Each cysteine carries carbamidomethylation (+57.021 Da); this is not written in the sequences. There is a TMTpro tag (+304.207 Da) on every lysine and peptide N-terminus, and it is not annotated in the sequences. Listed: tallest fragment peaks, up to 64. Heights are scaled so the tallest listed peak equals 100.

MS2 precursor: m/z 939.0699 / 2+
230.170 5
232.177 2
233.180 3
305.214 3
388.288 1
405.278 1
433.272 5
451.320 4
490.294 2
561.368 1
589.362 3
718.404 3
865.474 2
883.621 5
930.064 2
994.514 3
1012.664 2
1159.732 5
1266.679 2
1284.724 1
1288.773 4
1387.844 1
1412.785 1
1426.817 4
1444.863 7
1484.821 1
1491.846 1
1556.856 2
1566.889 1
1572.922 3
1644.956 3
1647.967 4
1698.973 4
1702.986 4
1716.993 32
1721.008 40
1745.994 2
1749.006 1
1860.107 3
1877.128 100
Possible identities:
* QGVEFEKK, very strong, 99%
Modified residues: only the fixed ones
Chemical formula: C67[13C]21H144N14[15N]6O23
Backbone bonds with an ion: 7 of 7
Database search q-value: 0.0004
Protein match: Adenylate kinase isoenzyme 1 (AK1, A0A9F2R323)
Species: Python bivittatus
Precursor neutral mass: 1876.125 Da
Stretches of unproven order: none
Fragment matches: 1877.128 -> precursor | 1444.863 -> y7 | 433.272 -> b1 | 1159.732 -> y4 | 883.621 -> y2 | 1426.817 -> b7 | 1288.773 -> y5 | 451.320 -> y1 | 305.214 -> cleaved tag | 718.404 -> b4 | 994.514 -> b6 | 589.362 -> b3 | 1012.664 -> y3 | 490.294 -> b2 | 930.064 -> precursor-H2O^2+ | 865.474 -> b5 | 405.278 -> a1 | 561.368 -> a3 | 1387.844 -> y6

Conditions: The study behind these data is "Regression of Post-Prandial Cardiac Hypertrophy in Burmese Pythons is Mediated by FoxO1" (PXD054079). The analysed material came from Python bivittatus. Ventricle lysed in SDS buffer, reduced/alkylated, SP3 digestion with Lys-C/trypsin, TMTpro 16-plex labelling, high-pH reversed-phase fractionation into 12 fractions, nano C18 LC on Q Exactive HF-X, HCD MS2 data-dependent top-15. The sample: material: heart ventricle tissue; mixed: pooled feeding timepoints (TMT multiplex). Proteins were cut into peptides with trypsin. The mass spectrometer used for acquisition was Q Exactive HF-X. The software merged each recognised isotope cluster into one peak at charge 1.